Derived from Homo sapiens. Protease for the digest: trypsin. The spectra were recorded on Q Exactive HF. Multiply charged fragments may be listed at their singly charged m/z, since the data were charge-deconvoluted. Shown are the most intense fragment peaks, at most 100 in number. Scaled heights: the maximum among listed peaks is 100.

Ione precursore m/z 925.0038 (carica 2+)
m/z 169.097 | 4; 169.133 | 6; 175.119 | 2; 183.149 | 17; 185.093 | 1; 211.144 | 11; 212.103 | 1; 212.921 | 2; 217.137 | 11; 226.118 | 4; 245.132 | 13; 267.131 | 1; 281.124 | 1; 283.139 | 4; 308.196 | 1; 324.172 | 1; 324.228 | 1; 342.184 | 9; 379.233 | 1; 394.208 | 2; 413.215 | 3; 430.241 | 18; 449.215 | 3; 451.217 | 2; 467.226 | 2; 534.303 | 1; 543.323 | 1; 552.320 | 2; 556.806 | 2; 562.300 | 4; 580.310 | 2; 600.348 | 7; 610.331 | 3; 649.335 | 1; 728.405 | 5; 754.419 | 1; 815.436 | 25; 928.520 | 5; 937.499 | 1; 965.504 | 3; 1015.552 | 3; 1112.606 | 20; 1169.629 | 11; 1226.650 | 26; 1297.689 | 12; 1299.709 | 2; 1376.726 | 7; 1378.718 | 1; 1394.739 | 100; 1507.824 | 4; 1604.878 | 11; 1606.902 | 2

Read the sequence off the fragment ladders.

For precursor m/z 925.0038 and charge 2+: neutral mass 1847.993 Da.

Series: y; read from: C-terminus; start: water plus a proton (19.018):
y1 175.119: +156.101 = R
y 430.241: +255.122 = a stretch of undetermined residues
y 543.323: +113.082 = L/I
y 600.348: +57.025 = G
y 728.405: +128.057 = Q
y 815.436: +87.031 = S
y 928.520: +113.084 = L/I
y 1015.552: +87.032 = S
y 1112.606: +97.054 = P
y 1169.629: +57.023 = G
y 1226.650: +57.021 = G
y 1297.689: +71.039 = A
y 1394.739: +97.050 = P
y 1507.824: +113.085 = L/I
y 1604.878: +97.054 = P
Gap between the last y ion and the whole peptide (MH+): 244.12 = a gap that may be F + P, or L/I + M (this step gives no order)

b ladder, starting at 1.007 for a proton, read from the N-terminus:
b2 245.132: +244.125 = a gap that may be F + P, or L/I + M (this step gives no order)
b3 342.184: +97.052 = P
b5 552.320: +210.136 = a gap that may be L/I + P (this step gives no order)

From these steps alone: <244.125>PLPAGGPSLSQGL<255.122>R. L stands for leucine or isoleucine, which have the same mass.

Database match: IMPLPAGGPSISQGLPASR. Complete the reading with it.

IM accounts for the 244.125 gap (calc. 244.125).
PAS accounts for the 255.122 gap (calc. 255.122).
Its calculated mass is 1847.993 Da, and the precursor gives 1847.993.

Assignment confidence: very strong
What each peak is: internal PA at 169.097; y1 at 175.119; internal PL-28 at 183.149; internal PS at 185.093; internal PL at 211.144; internal GGP at 212.103; a2 at 217.137; internal PAG at 226.118; b2 at 245.132; internal PAGG at 283.139; internal PLP at 308.196; b3-18 at 324.172; b3 at 342.184; internal PLPA at 379.233; y4-17 at 413.215; y4 at 430.241; internal PAGGPS at 467.226; y5 at 543.323; b5 at 552.320; y11(2+) at 556.806; y6 at 600.348; y7 at 728.405; y16(2+) at 754.419; y8 at 815.436; y9 at 928.520; y10 at 1015.552; y11 at 1112.606; y12 at 1169.629; y13 at 1226.650; y14 at 1297.689; y15-18 at 1376.726; y15 at 1394.739; y16 at 1507.824; y17 at 1604.878